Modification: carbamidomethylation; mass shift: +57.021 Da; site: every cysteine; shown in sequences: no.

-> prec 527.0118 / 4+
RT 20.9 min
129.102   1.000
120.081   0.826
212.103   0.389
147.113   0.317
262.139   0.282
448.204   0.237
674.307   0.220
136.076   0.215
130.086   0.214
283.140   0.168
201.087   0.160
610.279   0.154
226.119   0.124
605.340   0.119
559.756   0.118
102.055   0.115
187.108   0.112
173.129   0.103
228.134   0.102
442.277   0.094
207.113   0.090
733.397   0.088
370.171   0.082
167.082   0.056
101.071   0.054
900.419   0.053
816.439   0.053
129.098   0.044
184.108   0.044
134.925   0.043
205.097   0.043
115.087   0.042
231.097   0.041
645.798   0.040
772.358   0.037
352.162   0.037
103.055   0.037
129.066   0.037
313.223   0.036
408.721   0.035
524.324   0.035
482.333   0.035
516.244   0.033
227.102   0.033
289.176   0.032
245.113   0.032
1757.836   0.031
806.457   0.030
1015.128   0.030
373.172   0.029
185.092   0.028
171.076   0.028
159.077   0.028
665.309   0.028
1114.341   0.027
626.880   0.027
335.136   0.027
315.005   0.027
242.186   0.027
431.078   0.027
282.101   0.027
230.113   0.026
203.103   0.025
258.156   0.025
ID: LKPNASFGATSSRNPEGEDK
Assignment confidence: 99%
PTMs: none; Chemical formula: C88H141N27O33; Theoretical neutral mass: 2104.0185 Da; Share of listed intensity explained: 65%; Bonds covered: 10 of 19; Stretches of unproven order: L1-K2, P3-A5, S6-G8, S12-N14, P15-E16, G17-E18
Peak assignments: 102.055 immonium E; 120.081 immonium F; 129.102 y1-H2O; 130.086 y1-NH3; 147.113 y1; 212.103 int(GAT-H2O); 230.113 int(GAT); 242.186 b2; 245.113 y2-NH3; 262.139 y2; 283.140 int(PNA); 370.171 int(PNAS); 373.172 y3-H2O; 448.204 y4; 516.244 y9++; 524.324 b5; 559.756 y10++; 610.279 y11++; 645.798 y12++; 665.309 y13-H2O++; 674.307 y6

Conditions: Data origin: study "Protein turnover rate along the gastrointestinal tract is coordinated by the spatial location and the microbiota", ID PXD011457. The material is from Mus musculus. Proteins were cut into peptides with trypsin. Fragmented using HCD.